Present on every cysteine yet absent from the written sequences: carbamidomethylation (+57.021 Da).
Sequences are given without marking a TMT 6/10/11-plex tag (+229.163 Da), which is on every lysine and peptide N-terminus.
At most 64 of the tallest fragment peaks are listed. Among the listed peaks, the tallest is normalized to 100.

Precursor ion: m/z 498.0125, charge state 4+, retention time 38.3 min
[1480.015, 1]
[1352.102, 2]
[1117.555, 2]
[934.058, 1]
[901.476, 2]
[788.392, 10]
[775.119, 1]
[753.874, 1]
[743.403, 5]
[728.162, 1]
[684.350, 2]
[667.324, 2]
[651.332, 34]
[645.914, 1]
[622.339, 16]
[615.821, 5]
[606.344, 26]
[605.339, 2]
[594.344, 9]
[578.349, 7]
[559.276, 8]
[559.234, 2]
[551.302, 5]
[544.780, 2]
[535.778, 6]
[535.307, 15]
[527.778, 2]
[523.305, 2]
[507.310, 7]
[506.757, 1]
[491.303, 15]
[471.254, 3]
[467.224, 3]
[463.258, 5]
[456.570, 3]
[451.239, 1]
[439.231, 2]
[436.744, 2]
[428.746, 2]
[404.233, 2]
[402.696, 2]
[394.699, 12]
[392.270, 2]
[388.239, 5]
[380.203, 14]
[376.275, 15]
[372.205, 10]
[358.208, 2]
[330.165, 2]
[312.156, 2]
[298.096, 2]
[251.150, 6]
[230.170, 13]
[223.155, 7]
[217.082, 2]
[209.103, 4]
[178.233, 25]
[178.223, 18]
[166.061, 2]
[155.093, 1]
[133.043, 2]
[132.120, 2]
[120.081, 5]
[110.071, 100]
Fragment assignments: none made
Plausible peptides: no confident match
Observed mass: 1988.021 Da

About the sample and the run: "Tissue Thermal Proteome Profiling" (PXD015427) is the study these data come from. The analysed material came from Rattus norvegicus. Digestion of the proteins employed trypsin. Which instrument and fragmentation? Q Exactive and HCD.